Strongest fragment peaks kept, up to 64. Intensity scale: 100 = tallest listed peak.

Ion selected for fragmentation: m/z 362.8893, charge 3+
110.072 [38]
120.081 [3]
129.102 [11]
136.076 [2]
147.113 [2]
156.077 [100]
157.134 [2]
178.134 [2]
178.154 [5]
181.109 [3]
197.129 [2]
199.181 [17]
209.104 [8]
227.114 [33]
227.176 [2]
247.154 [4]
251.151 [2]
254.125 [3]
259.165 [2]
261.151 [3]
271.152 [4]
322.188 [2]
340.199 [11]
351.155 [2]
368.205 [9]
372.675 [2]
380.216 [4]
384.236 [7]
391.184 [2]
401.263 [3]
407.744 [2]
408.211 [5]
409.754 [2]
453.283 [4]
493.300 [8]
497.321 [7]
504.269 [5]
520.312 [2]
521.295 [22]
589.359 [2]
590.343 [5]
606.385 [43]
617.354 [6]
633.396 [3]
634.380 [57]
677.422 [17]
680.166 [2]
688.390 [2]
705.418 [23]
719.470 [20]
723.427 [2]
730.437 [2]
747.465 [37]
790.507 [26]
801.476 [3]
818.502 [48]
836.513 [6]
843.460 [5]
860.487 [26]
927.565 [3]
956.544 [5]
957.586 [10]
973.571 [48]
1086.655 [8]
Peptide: LLNRHILAH
Estimated probability: 0.98
Modifications: none | Calculated monoisotopic mass: 1085.6458 Da | Bonds covered: 7 of 8 | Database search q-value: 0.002 | From protein: Zinc finger protein 669 (ZNF669, Q96BR6) | Protein positions: 203-211 | Taxon: Homo sapiens | Precursor neutral mass: 1085.646 Da | Order not fixed by the main ion series: N3-R4
What each peak is:
156.08 → y1
634.38 → b5
973.57 → y8
606.39 → a5
110.07 → imm(H)
747.47 → b6
227.11 → y2
860.49 → y7
521.30 → int(LNRH)
719.47 → a6
199.18 → a2
340.20 → y3
1086.66 → parent
209.10 → y2-H2O
384.24 → int(LNR)
497.32 → b4
617.35 → b5-NH3
956.54 → y8-NH3
590.34 → y5
408.21 → int(NRH)
843.46 → y7-NH3
453.28 → y4
271.15 → int(NR)
251.15 → int(HI)
730.44 → b6-NH3
322.19 → y3-H2O
227.18 → b2

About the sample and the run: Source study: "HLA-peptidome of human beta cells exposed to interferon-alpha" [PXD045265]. The biological material was derived from Homo sapiens. The sample: strain: ECN90 beta-cell line; material: pancreatic beta cells; treatment: interferon-alpha; fraction: odd HPLC fractions pool. The peptides were measured without protease digestion. Spectrometer: Q Exactive HF.